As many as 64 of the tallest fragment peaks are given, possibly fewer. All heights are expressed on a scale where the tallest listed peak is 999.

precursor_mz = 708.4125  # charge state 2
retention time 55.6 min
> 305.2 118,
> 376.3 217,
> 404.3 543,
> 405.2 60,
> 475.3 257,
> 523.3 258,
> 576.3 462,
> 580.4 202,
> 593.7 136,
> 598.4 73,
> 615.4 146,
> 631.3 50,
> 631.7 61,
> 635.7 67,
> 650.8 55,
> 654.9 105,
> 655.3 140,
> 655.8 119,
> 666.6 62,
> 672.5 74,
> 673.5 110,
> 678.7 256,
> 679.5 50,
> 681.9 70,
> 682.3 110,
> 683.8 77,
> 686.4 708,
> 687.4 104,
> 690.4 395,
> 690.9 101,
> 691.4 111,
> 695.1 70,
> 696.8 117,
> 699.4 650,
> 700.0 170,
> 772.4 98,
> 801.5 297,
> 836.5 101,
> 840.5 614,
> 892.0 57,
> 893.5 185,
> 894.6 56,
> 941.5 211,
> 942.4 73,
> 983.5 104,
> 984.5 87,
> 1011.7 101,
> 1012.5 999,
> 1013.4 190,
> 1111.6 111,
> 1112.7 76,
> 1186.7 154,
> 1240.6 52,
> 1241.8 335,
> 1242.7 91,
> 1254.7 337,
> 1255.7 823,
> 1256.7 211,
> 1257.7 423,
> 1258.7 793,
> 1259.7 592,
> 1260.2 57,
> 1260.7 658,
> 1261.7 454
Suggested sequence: (tmtpro)-VATPQPLTER
Confidence in the match: near certain, 99%
Could also be: none in contention
Formula: C56[13C]7H107N15[15N]2O19 | Calculated mass: 1414.8105 Da | Backbone bonds with an ion: 8 of 9 | Protein match: Rifampin monooxygenase (KY5_0184, A0A291Q0U3) | Location: 94-103 | Protein's organism: Streptomyces formicae | Specificity: one end was not made by the enzyme
Peak labels:
mz,ion
376.3,a1
404.3,b1
405.2,y3
475.3,b2
576.3,b3
598.4,y5-NH3
615.4,y5
673.5,b4
699.4,prec-H2O²⁺
801.5,b5
840.5,y7
941.5,y8
942.4,y8 M+1
1011.7,b7
1012.5,y9
1013.4,y9 M+1
1112.7,b8
1241.8,b9
1242.7,b9 M+1

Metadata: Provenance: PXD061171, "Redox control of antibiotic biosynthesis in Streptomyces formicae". Organism of origin: Streptomyces formicae. The sample: material: whole-cell biomass; medium: SFM agar; time: 5 days growth. The protease used was trypsin. Tandem mass spectra were obtained on Orbitrap Eclipse by means of CID fragmentation. Fragment masses are of low resolution, good to about 0.5 m/z.